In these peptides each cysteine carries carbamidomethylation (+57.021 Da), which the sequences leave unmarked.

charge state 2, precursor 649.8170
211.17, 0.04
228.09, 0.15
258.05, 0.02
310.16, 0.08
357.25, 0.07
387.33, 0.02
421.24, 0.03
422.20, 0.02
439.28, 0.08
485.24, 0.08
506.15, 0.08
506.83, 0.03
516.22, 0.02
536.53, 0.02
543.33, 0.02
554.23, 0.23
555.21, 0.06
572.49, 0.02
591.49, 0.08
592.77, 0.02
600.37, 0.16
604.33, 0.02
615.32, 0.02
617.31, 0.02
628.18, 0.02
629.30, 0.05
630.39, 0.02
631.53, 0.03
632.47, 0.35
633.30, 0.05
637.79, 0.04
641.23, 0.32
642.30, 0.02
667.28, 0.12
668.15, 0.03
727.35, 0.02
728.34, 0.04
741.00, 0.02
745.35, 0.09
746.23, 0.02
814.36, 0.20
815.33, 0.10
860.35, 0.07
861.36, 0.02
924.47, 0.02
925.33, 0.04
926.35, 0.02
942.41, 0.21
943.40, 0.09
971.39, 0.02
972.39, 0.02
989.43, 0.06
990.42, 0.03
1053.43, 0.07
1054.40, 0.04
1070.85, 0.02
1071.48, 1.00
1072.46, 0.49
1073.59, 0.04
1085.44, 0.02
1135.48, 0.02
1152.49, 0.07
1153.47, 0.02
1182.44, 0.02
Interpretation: VQEQFLDEYK
Certainty: 99%
Next best: n/a
PTMs: none | Calculated mass: 1297.6190 Da | Precursor mass error: +0.3 ppm | Intensity explained: 88% | Bond coverage: 9 of 9
Assigned peaks:
211.17, 0.04 b2-NH3
228.09, 0.15 b2
258.05, 0.02 unassigned
310.16, 0.08 y2
357.25, 0.07 b3
387.33, 0.02 unassigned
421.24, 0.03 y3-H2O
422.20, 0.02 unassigned
439.28, 0.08 y3
485.24, 0.08 b4
506.15, 0.08 unassigned
506.83, 0.03 unassigned
516.22, 0.02 unassigned
536.53, 0.02 unassigned
543.33, 0.02 unassigned
554.23, 0.23 y4
555.21, 0.06 y4 iso1
572.49, 0.02 unassigned
591.49, 0.08 y9-H2O++
592.77, 0.02 unassigned
600.37, 0.16 y9++
604.33, 0.02 unassigned
615.32, 0.02 unassigned
617.31, 0.02 unassigned
628.18, 0.02 unassigned
629.30, 0.05 unassigned
630.39, 0.02 unassigned
631.53, 0.03 unassigned
632.47, 0.35 b5
633.30, 0.05 b5 iso1
637.79, 0.04 unassigned
641.23, 0.32 p-H2O++
642.30, 0.02 unassigned
667.28, 0.12 y5
668.15, 0.03 y5 iso1
727.35, 0.02 b6-H2O
728.34, 0.04 b6-NH3
741.00, 0.02 unassigned
745.35, 0.09 b6
746.23, 0.02 b6 iso1
814.36, 0.20 y6
815.33, 0.10 y6 iso1
860.35, 0.07 b7
861.36, 0.02 b7 iso1
924.47, 0.02 y7-H2O
925.33, 0.04 y7-NH3
926.35, 0.02 y7-NH3 iso1
942.41, 0.21 y7
943.40, 0.09 y7 iso1
971.39, 0.02 b8-H2O
972.39, 0.02 b8-NH3
989.43, 0.06 b8
990.42, 0.03 b8 iso1
1053.43, 0.07 y8-H2O
1054.40, 0.04 unassigned
1070.85, 0.02 unassigned
1071.48, 1.00 y8
1072.46, 0.49 y8 iso1
1073.59, 0.04 unassigned
1085.44, 0.02 unassigned
1135.48, 0.02 b9-NH3
1152.49, 0.07 b9
1153.47, 0.02 b9 iso1
1182.44, 0.02 y9-NH3

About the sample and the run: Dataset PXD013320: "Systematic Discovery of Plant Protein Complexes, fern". Species sampled: Ceratopteris richardii. Conditions of this sample: run type: fraction series; material: frond extract; extract: native extract, size exclusion chromatography. Protease: trypsin. Measurements were performed with Orbitrap Fusion as the instrument. The fragment scans are low resolution (about ±0.5 m/z).